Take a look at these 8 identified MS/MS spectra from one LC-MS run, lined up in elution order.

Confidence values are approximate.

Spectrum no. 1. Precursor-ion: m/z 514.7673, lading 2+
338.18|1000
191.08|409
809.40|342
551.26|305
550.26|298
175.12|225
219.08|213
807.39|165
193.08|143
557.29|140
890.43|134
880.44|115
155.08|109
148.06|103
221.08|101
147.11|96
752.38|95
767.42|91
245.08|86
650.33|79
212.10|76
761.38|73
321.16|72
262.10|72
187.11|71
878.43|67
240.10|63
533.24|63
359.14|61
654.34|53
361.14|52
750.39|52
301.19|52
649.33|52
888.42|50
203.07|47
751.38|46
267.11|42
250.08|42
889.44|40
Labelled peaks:
148.06	y1
262.10	y2
557.29	b5
654.34	b6
767.42	b7
245.08	y2-NH3
Proposed peptide: KAVEEPLNE
Est. probability: 90%
Modifications: none | Precursor mass error: +1.4 ppm | Matched intensity: 10% | Bonds covered: 4 of 8 | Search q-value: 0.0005 | Protein: Leukocyte surface antigen CD47 (Cd47, A0A8L2R5X3) | Stretches of unproven order: K1-E5
Probably co-isolated: M(ox)AGTVPDYR, charge 2, m/z 513.24; its peaks: y1 175.12, b2 219.08, y2 338.18, y4 550.26, y5 649.33, y7 807.39, y8 878.43

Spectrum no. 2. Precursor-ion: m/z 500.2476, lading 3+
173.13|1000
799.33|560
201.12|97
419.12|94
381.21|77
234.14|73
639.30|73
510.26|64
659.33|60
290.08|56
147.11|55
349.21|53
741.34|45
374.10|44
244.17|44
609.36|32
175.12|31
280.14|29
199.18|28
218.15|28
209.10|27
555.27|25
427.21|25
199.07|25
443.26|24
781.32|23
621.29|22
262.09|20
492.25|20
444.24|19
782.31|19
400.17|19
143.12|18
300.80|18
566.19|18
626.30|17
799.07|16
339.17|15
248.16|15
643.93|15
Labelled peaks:
147.11	y1
218.15	y2
443.26	y5
659.33	y7
209.10	b2
280.14	b3
427.21	b4
555.27	b5
626.30	b6
741.34	b7
201.12	y2-NH3
Proposed peptide: HAAFQADVSEGPAAK
Est. probability: 90%
Modifications: none | Precursor mass error: -0.2 ppm | Matched intensity: 15% | Bonds covered: 10 of 14 | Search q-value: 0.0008 | Protein: (3R)-3-hydroxyacyl-CoA dehydrogenase (Hsd17b8, Q6MGB5) | Stretches of unproven order: H1-A2, S9-E10, G11-A13
Probably co-isolated: SIC(cam)EEFSK, charge 2, m/z 500.23; its peaks: y2 234.14, y3 381.21, y4 510.26, y5 639.30, y6 799.33

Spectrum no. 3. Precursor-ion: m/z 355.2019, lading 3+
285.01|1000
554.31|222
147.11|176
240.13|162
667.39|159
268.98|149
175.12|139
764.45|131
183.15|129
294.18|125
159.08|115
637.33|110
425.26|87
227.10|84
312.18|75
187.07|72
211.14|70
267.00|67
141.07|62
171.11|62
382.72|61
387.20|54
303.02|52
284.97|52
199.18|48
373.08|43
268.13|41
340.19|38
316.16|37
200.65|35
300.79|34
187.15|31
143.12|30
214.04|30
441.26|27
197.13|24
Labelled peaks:
175.12	y1
312.18	y2
425.26	y3
554.31	y4
667.39	y5
764.45	y6
382.72	y6 2+
171.11	b2
143.12	a2
340.19	internal EPL
Proposed peptide: LGEPLELHR
Est. probability: 99%
Modifications: none | Precursor mass error: +1.6 ppm | Matched intensity: 26% | Bonds covered: 7 of 8 | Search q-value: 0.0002 | Protein: Macrophage-expressed gene 1 protein (Mpeg1, A0A8I6AL73) | Stretches of unproven order: L1-G2

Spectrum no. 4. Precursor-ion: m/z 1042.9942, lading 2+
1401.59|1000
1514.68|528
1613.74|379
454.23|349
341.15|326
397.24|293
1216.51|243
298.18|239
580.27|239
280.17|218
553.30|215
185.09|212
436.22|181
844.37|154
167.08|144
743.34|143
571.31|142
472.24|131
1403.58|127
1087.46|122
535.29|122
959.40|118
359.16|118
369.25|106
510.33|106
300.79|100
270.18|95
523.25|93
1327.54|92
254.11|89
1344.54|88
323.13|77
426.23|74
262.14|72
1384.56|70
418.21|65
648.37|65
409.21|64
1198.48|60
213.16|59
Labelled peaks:
262.14	y2
409.21	y3
523.25	y5
580.27	y6
743.34	y7
959.40	y9
1087.46	y10
1216.51	y11
1401.59	y13
1514.68	y14
1613.74	y15
359.16	b4
472.24	b5
571.31	b6
1198.48	y11-H2O
1327.54	y12-NH3
1384.56	y13-NH3
254.11	b3-H2O
341.15	b4-H2O
454.23	b5-H2O
553.30	b6-H2O
167.08	internal SP-H2O
185.09	internal SP
213.16	internal IV
270.18	internal VLG
280.17	internal PSI-H2O
298.18	internal PSI
397.24	internal PSIV
510.33	internal PSIVL
Proposed peptide: SSPSIVLGQEQDTYGGGFDK
Est. probability: 98%
Modifications: none | Precursor mass error: +1.9 ppm | Matched intensity: 84% | Bonds covered: 12 of 19 | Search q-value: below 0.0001 | Stretches of unproven order: S1-S4, G8-Q9, D12-T13, D19-K20

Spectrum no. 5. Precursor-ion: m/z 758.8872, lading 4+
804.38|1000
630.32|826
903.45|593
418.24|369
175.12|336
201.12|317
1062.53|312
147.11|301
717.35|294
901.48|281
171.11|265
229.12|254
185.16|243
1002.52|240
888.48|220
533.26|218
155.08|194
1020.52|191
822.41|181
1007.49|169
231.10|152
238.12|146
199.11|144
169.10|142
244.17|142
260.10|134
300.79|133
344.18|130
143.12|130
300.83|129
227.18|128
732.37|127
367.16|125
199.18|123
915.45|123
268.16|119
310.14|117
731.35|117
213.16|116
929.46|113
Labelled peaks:
175.12	y1
418.24	y3
533.26	y4
630.32	y5
717.35	y6
804.38	y7
903.45	y8
1002.52	y9
822.41	y16 2+
171.11	b2
268.16	b3
1007.49	b10-NH3
143.12	a2
155.08	internal GP
169.10	internal PA
185.16	internal LV-CO
199.11	internal PT
201.12	internal EV-CO
213.16	internal LV
229.12	internal EV
231.10	internal TE
Proposed peptide: IGPTEVENALVEHPAVSESAVVSSPDKDR
Est. probability: 90%
Modifications: none | Precursor mass error: +3.3 ppm | Matched intensity: 67% | Bonds covered: 11 of 28 | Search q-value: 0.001 | Protein: medium-chain acyl-CoA ligase (Acsm1, A0A0G2K125) | Stretches of unproven order: I1-G2, T4-H13, P14-A20, K27-D28

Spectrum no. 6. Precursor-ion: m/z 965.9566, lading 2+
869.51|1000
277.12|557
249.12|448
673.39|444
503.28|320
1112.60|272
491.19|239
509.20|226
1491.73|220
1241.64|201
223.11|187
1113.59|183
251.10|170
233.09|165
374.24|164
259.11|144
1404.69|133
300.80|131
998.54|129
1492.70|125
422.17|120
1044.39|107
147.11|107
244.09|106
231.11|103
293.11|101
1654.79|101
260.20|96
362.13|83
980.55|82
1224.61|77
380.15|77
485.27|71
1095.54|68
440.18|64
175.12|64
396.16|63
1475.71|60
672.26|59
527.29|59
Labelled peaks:
147.11	y1
260.20	y2
374.24	y3
503.28	y4
673.39	y6
869.51	y8
998.54	y9
1112.60	y10
1241.64	y11
1404.69	y12
1491.73	y13
1654.79	y14
277.12	b2
440.18	b3
485.27	y4-H2O
980.55	y9-H2O
1224.61	y11-NH3
259.11	b2-H2O
422.17	b3-H2O
509.20	b4-H2O
672.26	b5-H2O
1044.39	b8-H2O
249.12	a2
223.11	internal YS-CO
233.09	internal YS-H2O
244.09	internal EN
251.10	internal YS
293.11	internal YE
Proposed peptide: EFYSYENEPVGIENLK
Est. probability: 99%
Modifications: none | Precursor mass error: -0.5 ppm | Matched intensity: 82% | Bonds covered: 12 of 15 | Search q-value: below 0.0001 | Protein: Microsomal triglyceride transfer protein large subunit (Mttp, D4A1W8) | Stretches of unproven order: E1-F2, P9-V10, G11-I12

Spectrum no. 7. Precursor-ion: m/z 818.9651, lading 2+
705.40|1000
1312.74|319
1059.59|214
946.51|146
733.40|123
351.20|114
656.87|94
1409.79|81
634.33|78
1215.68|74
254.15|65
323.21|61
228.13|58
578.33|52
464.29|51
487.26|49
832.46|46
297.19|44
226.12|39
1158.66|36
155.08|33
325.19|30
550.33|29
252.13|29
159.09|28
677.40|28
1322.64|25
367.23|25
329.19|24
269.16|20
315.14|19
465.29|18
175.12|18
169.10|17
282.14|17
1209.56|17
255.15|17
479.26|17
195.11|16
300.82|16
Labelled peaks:
175.12	y1
329.19	y3
487.26	y5
634.33	y6
733.40	y7
832.46	y8
946.51	y9
1059.59	y10
1158.66	y11
1215.68	y12
1312.74	y13
656.87	y13 2+
1409.79	y14
705.40	y14 2+
228.13	b3
325.19	b4
479.26	b6
578.33	b7
255.15	y2-NH3
297.19	a4
155.08	internal PG
195.11	internal PP
252.13	internal PPG
254.15	internal GVP
351.20	internal GVPP
367.23	internal PGVI
Proposed peptide: AGVPPGVINVVFGTGPR
Est. probability: 99%
Modifications: none | Precursor mass error: +3.6 ppm | Matched intensity: 88% | Bonds covered: 12 of 16 | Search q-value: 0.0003 | Stretches of unproven order: A1-V3, G13-T14, G15-P16

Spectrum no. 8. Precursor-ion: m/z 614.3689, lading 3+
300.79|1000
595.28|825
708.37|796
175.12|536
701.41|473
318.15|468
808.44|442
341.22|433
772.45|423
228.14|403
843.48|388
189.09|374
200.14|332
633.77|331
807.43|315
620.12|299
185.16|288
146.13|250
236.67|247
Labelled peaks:
175.12	y1
701.41	y6
772.45	y7
843.48	y8
228.14	b2
341.22	b3
200.14	a2
Proposed peptide: NLILNLGLFAAGVWLAR
Est. probability: 90%
Modifications: none | Precursor mass error: +6.8 ppm | Matched intensity: 35% | Bonds covered: 6 of 16 | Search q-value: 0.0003 | Protein: RCG43475 (Tomm6, A6JII8) | Stretches of unproven order: N1-L2, L4-F9, G12-A16

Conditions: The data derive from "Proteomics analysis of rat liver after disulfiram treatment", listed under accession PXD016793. This one is from Rattus norvegicus. The sample: strain: Sprague-Dawley; material: liver; treatment: none (standard diet alone); dose: 0 mg/kg body weight; medium: standard diet; time: 12 weeks. The sample was digested using trypsin. How were the spectra acquired? On Q Exactive, using HCD.